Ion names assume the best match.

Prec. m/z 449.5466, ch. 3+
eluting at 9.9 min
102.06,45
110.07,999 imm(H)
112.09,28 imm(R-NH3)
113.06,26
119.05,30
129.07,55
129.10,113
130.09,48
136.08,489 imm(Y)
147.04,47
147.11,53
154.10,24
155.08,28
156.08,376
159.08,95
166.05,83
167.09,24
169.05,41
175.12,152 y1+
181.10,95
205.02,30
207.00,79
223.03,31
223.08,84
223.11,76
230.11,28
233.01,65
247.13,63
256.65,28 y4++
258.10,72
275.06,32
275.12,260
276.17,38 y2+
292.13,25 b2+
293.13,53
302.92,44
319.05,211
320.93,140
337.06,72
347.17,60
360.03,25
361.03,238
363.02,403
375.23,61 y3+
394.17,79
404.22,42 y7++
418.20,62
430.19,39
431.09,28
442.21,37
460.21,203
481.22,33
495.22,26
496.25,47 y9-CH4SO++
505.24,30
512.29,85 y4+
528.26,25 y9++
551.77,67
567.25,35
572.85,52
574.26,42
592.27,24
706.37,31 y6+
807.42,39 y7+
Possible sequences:
#1 YQTM[+15.9949]TGHHVTR (confidence 99%)
PTMs: oxidation on M4; Theoretical neutral mass: 1345.6197 Da; Precursor error: -1.3 ppm; Share of listed intensity explained: 34%; Backbone bonds with an ion: 7 of 10; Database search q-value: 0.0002; Observed mass: 1345.618 Da; Residues whose order the peaks leave open: Y1-Q2, T3-M4, G6-H7

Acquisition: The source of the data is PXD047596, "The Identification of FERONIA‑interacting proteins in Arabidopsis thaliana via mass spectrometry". Material from Arabidopsis thaliana was analysed. Proteins were cut into peptides with trypsin. Mass spectrometer Q Exactive HF-X, fragmentation HCD.